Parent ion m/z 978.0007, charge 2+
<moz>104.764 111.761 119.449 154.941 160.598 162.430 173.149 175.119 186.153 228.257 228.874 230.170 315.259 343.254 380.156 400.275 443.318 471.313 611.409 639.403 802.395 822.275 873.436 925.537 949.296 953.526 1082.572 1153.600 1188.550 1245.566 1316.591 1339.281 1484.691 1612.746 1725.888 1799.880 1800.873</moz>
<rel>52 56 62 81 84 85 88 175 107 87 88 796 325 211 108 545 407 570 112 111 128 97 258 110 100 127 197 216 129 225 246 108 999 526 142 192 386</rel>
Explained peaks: y1 175.119, y6 802.395, y7 873.436, y10 1188.550, y11 1245.566, y12 1316.591, y14 1484.691, y16 1612.746, b1 343.254, b2 400.275, b3 471.313, b5 639.403, b9 953.526, b10 1082.572, b11 1153.600, a1 315.259, a3 443.318, a5 611.409, a9 925.537, intact tag 230.170
Best candidate: [TMT6plex]-LGAPAAGGEEAWGQQQR, 0.99
Mods: a TMT 6/10/11-plex tag on the N-terminus; Formula: C81[13C]4H132N25[15N]O27; Measured neutral mass: 1953.987 Da

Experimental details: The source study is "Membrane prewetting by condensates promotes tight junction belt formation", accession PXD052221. Material from Canis lupus familiaris was analysed. Recorded for this sample: strain: MDCK-II. The proteins were cleaved with trypsin. Acquisition was done on Orbitrap Fusion Lumos.